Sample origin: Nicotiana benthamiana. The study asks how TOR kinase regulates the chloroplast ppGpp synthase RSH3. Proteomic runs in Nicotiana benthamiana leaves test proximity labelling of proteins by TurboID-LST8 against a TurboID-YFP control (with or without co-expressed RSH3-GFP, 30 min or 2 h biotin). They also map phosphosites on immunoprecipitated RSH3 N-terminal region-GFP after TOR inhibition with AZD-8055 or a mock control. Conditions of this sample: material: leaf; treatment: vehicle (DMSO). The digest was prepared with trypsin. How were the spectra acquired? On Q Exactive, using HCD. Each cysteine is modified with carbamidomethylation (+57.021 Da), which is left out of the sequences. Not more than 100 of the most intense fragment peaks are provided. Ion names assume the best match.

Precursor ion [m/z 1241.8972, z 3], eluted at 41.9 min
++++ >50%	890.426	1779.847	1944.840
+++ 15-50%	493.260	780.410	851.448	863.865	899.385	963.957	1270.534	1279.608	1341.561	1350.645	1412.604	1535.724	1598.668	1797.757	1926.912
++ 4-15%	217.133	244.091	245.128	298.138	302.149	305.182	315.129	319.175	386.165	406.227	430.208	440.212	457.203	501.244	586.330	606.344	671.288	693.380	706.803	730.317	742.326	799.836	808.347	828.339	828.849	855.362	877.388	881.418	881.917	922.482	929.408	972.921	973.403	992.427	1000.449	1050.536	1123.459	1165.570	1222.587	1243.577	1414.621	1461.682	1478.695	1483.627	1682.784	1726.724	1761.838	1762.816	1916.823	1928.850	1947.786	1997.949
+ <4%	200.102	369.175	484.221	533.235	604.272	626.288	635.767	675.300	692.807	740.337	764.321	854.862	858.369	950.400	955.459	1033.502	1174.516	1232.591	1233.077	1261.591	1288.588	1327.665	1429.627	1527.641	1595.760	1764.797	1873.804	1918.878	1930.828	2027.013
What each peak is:
int QA 200.102
int FP-CO 217.133
int DQ 244.091
int FP 245.128
b3 298.138
int PFG 302.149
y3 305.182
int ADQ 315.129
b4 369.175
int AADQ 386.165
y4 406.227
int PFGQ 430.208
b5 440.212
y5 493.260
int PFGQA 501.244
y6 606.344
b6 626.288
b11^2 635.767
b12^2 671.288
y7 693.380
b13^2 706.803
b7 740.337
b14^2 742.326
y8 780.410
b15^2 799.836
y9 851.448
b16-H2O^2 854.862
b16-NH3^2 855.362
b16^2 863.865
b8 877.388
y19-H2O^2 881.418
y19-NH3^2 881.917
y19^2 890.426
b17^2 899.385
y10 922.482
y20-NH3^2 955.459
y20^2 963.957
b18^2 972.921
b9 992.427
y11-NH3 1033.502
y11 1050.536
b10 1123.459
y12 1165.570
y13 1222.587
y14-H2O 1261.591
b11 1270.534
y14 1279.608
b12 1341.561
y15 1350.645
b13 1412.604
y16-NH3 1461.682
y16 1478.695
b14 1483.627
y17 1535.724
b15 1598.668
y18 1682.784
b16 1726.724
y19-H2O 1761.838
y19-NH3 1762.816
y19 1779.847
b17 1797.757
a18 1916.823
y20 1926.912
b18 1944.840
y21 1997.949
Interpretation: APEAAWNHDMFAAADQAFPFGQAGGDQAASSISTGTK, probability 99%
Modifications: none
Formula: C162H235N45O55S
Calculated monoisotopic mass: 3722.6696 Da
Mass error: +0.0 ppm
Intensity explained: 85%
Cleavages seen: 32 of 36
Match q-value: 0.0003
From protein: ALY protein (aly, Q68VB5)
Location: 58-94
Precursor neutral mass: 3722.670 Da